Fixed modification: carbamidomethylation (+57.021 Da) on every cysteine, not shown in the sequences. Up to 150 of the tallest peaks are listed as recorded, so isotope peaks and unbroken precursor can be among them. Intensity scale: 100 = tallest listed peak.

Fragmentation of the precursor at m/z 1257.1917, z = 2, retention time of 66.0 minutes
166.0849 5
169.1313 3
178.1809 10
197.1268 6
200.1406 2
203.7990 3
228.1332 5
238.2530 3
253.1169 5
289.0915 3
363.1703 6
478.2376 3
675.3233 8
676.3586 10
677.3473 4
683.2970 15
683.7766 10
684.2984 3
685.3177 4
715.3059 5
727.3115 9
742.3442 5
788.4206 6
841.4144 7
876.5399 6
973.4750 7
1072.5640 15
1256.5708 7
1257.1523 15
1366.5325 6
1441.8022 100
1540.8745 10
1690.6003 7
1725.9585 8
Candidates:
1) GDILEFLGQVPPGTNVPHPTLLAK (0.60)
2) another sequence or form (0.40)
Observed mass: 2512.369 Da
Fragment assignments: int VP-CO = 169.1313, int VP = 197.1268, y2-H2O+ = 200.1406, int QV = 228.1332, b6+ = 675.3233, b7+ = 788.4206, y8+ = 876.5399, b10+ = 1072.5640, y14+ = 1441.8022, y15+ = 1540.8745, y17+ = 1725.9585

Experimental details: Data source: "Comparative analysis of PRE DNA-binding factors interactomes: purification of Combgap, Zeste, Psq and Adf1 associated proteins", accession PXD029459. Origin (species): Drosophila melanogaster. Recorded for this sample: strain: S2 cells; material: nuclear extract; extract: immunoprecipitation eluate. The proteins underwent trypsin digestion. MS/MS acquired on Orbitrap Fusion Lumos.